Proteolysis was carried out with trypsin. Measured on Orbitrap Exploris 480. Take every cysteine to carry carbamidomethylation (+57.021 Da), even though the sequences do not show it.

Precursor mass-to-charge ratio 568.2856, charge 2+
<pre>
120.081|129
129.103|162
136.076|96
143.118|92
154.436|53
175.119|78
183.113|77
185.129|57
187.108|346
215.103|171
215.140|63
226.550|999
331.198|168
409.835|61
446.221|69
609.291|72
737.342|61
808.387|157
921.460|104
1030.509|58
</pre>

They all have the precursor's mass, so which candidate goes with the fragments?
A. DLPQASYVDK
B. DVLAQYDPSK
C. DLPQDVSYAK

The peptide is DVLAQYDPSK (B). Ion matches (b and y): 0 for A, 7 for B and 0 for C.

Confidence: 99%
Matched peaks: y3 (331.198), y4 (446.221), y5 (609.291), y6 (737.342), y7 (808.387), y8 (921.460), b2 (215.103), y1-18 (129.103), a2 (187.108), internal-LA (185.129), Y immonium (136.076)